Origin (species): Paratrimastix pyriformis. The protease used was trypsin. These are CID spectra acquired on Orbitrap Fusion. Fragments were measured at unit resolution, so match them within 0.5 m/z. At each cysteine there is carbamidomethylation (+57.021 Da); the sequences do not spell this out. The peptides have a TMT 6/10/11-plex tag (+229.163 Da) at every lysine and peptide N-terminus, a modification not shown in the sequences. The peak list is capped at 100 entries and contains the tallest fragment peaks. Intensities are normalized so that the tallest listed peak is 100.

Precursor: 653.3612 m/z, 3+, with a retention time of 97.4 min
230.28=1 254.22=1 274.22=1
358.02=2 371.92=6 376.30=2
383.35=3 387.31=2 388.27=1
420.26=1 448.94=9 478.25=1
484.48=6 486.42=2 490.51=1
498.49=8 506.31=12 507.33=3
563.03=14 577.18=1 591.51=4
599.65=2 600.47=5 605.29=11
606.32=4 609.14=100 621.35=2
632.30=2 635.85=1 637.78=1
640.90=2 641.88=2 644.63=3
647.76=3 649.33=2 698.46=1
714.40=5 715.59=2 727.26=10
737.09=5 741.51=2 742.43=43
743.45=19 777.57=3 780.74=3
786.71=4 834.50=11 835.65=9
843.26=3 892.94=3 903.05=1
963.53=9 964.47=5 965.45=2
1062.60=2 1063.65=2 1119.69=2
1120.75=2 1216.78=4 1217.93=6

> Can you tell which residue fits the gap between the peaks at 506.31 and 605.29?
A gap of 98.98 fits valine (V), residue mass 99.07.

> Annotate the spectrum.
* 777.57 = y6
* 834.50 = y7 +G
* 963.53 = y8 +E
* 1062.60 = y9 +V
* 1119.69 = y10 +G
* 1216.78 = y11 +P
* 609.14 = y11²⁺
* 727.26 = y13²⁺ +VH
* 506.31 = b2 +FE
* 605.29 = b3 +V
* 742.43 = b4 +H
* 371.92 = b4²⁺
* 448.94 = b6²⁺ +PG
* 498.49 = b7²⁺ +V
* 563.03 = b8²⁺ +E
* 591.51 = b9²⁺ +G
* 737.09 = b11²⁺ +QY
* 786.71 = b12²⁺ +V
* 843.26 = b13²⁺ +I
* 714.40 = a4
* 507.33 = b2 iso1
* 606.32 = b3 iso1
* 743.45 = b4 iso1
* 964.47 = y8 iso1
* 1063.65 = y9 iso1
* 1120.75 = y10 iso1

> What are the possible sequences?
FEVHPGVEGQYVIVR
Confidence in the match: 99%
Alternatives: none in contention

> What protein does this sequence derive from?
Uncharacterized protein (PAPYR_4138, A0ABQ8UKK4), residues 422 to 436.

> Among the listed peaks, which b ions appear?
b2, b3, b4, b6, b7, b8, b9, b11, b12 and b13.

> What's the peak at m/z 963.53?
m/z 963.53 is labelled y8, which refers to the last 8 residues (EGQYVIVR), charge 1+.

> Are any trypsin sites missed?
Missed cleavages: none.